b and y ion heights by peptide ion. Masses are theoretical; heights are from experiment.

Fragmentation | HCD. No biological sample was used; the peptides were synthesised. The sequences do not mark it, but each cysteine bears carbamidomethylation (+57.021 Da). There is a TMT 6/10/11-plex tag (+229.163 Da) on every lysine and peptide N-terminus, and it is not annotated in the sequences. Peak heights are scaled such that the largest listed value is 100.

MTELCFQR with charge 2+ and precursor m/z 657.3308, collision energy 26
	(1139.543,42.0) = b7
	(1011.484,41.0) = b6
	(953.451,69.0) = y7
	(864.416,73.0) = b5
	(852.403,16.0) = y6
	(723.361,46.0) = y5
	(704.385,44.0) = b4
	(610.277,14.0) = y4
	(591.301,56.0) = b3
	(462.258,12.0) = b2
	(450.246,7.0) = y3
	(361.211,50.0) = b1
	(303.178,7.0) = y2
	(175.119,100.0) = y1

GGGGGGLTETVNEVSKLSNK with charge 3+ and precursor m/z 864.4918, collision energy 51
	(1358.675,2.0) = b13
	(1229.632,2.0) = b12
	(1016.521,8.0) = b10
	(915.473,16.0) = b9
	(786.431,18.0) = b8
	(690.435,7.0) = y4
	(685.383,43.0) = b7
	(577.351,16.0) = y3
	(572.299,100.0) = b6
	(515.278,30.0) = b5
	(490.319,10.0) = y2
	(458.256,21.0) = b4
	(401.235,13.0) = b3
	(376.276,19.0) = y1
	(344.213,14.0) = b2
	(287.192,18.0) = b1

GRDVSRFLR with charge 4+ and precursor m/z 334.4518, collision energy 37
	(744.420,4.0) = b5
	(446.754,28.0) = y7^2
	(435.271,60.0) = y3
	(389.240,51.0) = y6^2
	(372.714,12.0) = b5^2
	(350.205,3.0) = y8^3
	(349.868,3.0) = b7^3
	(339.706,39.0) = y5^2
	(329.198,6.0) = b4^2
	(300.845,18.0) = b6^3
	(296.190,3.0) = y4^2
	(288.203,52.0) = y2
	(287.192,28.0) = b1
	(279.664,71.0) = b3^2
	(222.150,16.0) = b2^2
	(175.119,100.0) = y1

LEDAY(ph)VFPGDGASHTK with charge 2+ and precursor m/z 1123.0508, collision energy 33
	(1773.805,3.0) = y14
	(1658.778,12.0) = y13
	(1587.741,3.0) = y12
	(1544.687,3.0) = b12
	(1416.629,33.0) = b10
	(1344.711,11.0) = y11
	(1301.602,4.0) = b9
	(1245.642,32.0) = y10
	(1147.527,60.0) = b7
	(1098.574,90.0) = y9
	(1001.521,16.0) = y8
	(1000.459,45.0) = b6
	(944.500,11.0) = y7
	(901.391,40.0) = b5
	(829.473,100.0) = y6
	(772.451,3.0) = y5
	(701.414,17.0) = y4
	(658.361,28.0) = b4
	(614.382,20.0) = y3
	(587.324,97.0) = b3
	(549.791,4.0) = y9^2
	(477.323,35.0) = y2
	(472.297,37.0) = b2
	(376.276,41.0) = y1
	(343.254,27.0) = b1

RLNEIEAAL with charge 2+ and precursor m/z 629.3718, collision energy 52
	(984.568,6.0) = b6
	(855.525,5.0) = b5
	(742.441,35.0) = b4
	(613.398,18.0) = b3
	(499.355,8.0) = b2
	(492.787,14.0) = b6^2
	(428.266,14.0) = b5^2
	(386.271,21.0) = b1
	(371.724,100.0) = b4^2
	(203.139,17.0) = y2
	(132.102,44.0) = y1

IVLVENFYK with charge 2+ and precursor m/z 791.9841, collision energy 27
	(1240.714,49.0) = y8
	(1141.646,43.0) = y7
	(1044.629,19.0) = b7
	(1028.561,36.0) = y6
	(929.493,45.0) = y5
	(897.561,16.0) = b6
	(800.450,41.0) = y4
	(686.407,15.0) = y3
	(654.475,60.0) = b4
	(555.407,68.0) = b3
	(539.339,31.0) = y2
	(442.323,84.0) = b2
	(376.276,58.0) = y1
	(343.254,100.0) = b1